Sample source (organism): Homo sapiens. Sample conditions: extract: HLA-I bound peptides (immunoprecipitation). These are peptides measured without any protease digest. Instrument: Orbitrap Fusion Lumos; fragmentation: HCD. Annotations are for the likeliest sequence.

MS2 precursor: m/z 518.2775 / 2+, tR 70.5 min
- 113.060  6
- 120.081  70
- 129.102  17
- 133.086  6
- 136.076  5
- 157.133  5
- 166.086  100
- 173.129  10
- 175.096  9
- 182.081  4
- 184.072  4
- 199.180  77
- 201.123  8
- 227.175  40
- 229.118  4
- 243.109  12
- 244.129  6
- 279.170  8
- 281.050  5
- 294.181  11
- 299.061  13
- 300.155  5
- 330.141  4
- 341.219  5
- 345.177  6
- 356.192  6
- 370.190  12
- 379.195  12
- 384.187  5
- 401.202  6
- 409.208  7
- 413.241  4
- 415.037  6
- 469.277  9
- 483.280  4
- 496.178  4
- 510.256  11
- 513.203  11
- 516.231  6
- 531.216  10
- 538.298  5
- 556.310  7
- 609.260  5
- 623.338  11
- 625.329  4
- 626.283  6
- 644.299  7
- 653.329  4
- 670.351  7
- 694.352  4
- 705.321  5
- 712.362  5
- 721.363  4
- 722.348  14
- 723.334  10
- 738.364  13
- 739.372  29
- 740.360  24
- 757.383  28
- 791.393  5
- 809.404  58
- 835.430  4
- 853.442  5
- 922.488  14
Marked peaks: 166.09 y1, 279.17 y2, 227.18 b2, 341.22 b3, 469.28 b4, 556.31 b5, 670.35 b6, 757.38 b7, 538.30 b5-H2O, 653.33 b6-NH3, 739.37 b7-H2O, 740.36 b7-NH3, 853.44 b8-NH3, 199.18 a2, 173.13 int. SI-CO, 201.12 int. SI, 243.11 int. NQ, 330.14 int. NQS, 356.19 int. LNQ, 120.08 imm F
Top candidate: ILNQSNSIF
ID confidence: secure
Calculated monoisotopic mass: 1034.5397 Da
Explained intensity: 55%
Taxon: Homo sapiens
Order not fixed by the main ion series: none
Another precursor seems to contribute: LLADITDKF (2+, m/z 518.29): 294.18 y2, 409.21 y3, 413.24 b4, 510.26 y4, 623.34 y5, 738.36 y6, 809.40 y7, 922.49 y8